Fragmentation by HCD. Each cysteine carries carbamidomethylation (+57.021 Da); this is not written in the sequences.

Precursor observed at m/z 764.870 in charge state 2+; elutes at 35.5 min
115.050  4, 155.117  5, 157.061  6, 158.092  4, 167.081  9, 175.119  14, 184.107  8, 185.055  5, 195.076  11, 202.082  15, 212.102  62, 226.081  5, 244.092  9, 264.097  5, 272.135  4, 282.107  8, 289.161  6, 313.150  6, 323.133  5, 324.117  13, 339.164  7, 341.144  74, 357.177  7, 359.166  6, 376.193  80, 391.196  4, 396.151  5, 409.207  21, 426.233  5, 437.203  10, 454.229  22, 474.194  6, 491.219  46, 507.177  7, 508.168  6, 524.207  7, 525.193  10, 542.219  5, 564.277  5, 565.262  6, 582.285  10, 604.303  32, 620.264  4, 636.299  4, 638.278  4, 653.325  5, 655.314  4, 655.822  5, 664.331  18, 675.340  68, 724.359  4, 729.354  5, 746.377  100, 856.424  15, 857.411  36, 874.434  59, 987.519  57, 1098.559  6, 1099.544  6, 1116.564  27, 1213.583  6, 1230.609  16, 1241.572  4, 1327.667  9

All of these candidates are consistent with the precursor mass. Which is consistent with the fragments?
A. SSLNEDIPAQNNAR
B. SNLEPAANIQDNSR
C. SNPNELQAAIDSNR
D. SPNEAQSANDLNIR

Option: C; peptide: SNPNELQAAIDSNR. Count of matched b and y ions: 3 for A, 6 for B, 15 for C and 2 for D.

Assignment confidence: high
Peak identities:
ion	m/z
y1 +R	175.12
y2 +N	289.16
y3 +S	376.19
y4 +D	491.22
y5 +I	604.30
y6 +A	675.34
y7 +A	746.38
y8 +Q	874.43
y9 +L	987.52
y10 +E	1116.56
y11 +N	1230.61
y12 +P	1327.67
y12^2	664.33
b2 +SN	202.08
b5 +PNE	542.22
y1-NH3	158.09
y2-NH3	272.14
y3-NH3	359.17
y4-NH3	474.19
y7-NH3	729.35
y8-H2O	856.42
y8-NH3	857.41
y10-H2O	1098.56
y10-NH3	1099.54
y11-NH3	1213.58
y12-NH3^2	655.82
b2-NH3	185.06
b3-NH3	282.11
b4-NH3	396.15
b5-H2O	524.21
b5-NH3	525.19
b6-NH3	638.28
internal NP-CO	184.11
internal NP	212.10
internal NE-H2O	226.08
internal NE	244.09
internal PNE-H2O	323.13
internal NEL-H2O	339.16
internal PNE	341.14
internal NEL	357.18
internal PNEL	454.23
internal PNELQ	582.29
internal PNELQA	653.33